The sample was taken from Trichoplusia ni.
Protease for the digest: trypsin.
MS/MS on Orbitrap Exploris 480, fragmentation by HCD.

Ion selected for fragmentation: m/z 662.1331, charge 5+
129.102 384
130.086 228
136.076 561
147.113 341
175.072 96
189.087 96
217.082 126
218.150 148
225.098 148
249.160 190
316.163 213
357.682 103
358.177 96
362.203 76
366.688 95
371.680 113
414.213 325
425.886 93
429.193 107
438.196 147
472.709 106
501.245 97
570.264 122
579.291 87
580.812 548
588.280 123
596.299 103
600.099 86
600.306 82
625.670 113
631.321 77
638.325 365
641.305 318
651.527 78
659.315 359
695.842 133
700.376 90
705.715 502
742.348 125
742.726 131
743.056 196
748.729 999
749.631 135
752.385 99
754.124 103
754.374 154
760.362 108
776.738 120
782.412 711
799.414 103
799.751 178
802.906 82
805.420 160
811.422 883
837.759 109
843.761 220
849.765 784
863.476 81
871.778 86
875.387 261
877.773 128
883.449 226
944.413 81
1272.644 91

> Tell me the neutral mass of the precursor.
Mass (neutral) 3305.629 Da, computed as (m/z − 1.00728) × 5.

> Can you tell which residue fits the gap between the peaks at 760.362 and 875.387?
The distance between the peaks is 115.025, which fits the residue mass of aspartate (D), 115.027.

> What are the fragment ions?
* 147.113 = y1+
* 218.150 = y2+
* 362.203 = y4+
* 754.374 = y7+
* 580.812 = y10++
* 638.325 = y11++
* 425.886 = y11+++
* 695.842 = y12++
* 752.385 = y13++
* 802.906 = y14++
* 705.715 = y18+++
* 748.729 = y19+++
* 782.412 = y20+++
* 811.422 = y21+++
* 849.765 = y22+++
* 883.449 = y23+++
* 414.213 = b3+
* 501.245 = b4+
* 588.280 = b5+
* 659.315 = b6+
* 760.362 = b7+
* 875.387 = b8+
* 438.196 = b8++
* 129.102 = y1-H2O+
* 130.086 = y1-NH3+
* 570.264 = b5-H2O+
* 641.305 = b6-H2O+
* 742.348 = b7-H2O+
* 371.680 = b7-H2O++
* 429.193 = b8-H2O++
* 944.413 = b9-H2O+
* 472.709 = b9-H2O++
* 249.160 = a2+
* 631.321 = a6+
* 175.072 = internal-SS
* 189.087 = internal-ST
* 217.082 = internal-TD
* 225.098 = internal-HS
* 136.076 = imm(Y)

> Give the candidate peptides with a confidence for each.
YLHSSATDSTEQLRLTLDDHIRQTYGSAK
Match confidence: very strong

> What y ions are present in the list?
y1, y2, y4, y7, y10, y11, y12, y13, y14, y18, y19, y20, y21, y22 and y23.

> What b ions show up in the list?
b3, b4, b5, b6, b7 and b8.

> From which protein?
Integrator complex subunit 12 (LOC113502442, A0A7E5WGH9), residues 16 to 44.